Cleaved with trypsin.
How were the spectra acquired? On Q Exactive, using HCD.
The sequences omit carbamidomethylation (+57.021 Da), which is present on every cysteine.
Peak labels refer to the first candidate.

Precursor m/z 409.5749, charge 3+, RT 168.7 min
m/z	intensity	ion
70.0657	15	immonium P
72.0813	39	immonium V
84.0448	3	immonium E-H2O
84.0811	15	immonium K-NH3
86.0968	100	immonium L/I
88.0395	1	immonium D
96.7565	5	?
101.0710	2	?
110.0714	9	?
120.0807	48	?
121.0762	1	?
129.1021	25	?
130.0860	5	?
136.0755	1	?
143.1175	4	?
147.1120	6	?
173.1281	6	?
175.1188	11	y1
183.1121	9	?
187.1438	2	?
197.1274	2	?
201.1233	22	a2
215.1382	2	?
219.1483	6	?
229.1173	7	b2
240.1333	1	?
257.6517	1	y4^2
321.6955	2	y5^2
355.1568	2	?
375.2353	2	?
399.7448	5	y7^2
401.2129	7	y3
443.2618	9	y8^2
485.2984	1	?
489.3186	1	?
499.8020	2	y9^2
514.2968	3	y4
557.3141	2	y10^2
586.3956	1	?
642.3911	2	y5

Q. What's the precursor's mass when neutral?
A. Take the m/z, subtract 1.00728, multiply what remains by 3, and you get 1225.703 Da.

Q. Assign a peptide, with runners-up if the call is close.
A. LDISGVKLPER
Confidence: secure

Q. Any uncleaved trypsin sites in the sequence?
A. Total missed: 1 (after K7).

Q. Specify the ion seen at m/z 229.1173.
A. mz=229.1173; ion=b2; description=the first 2 residues (LD), charge 1+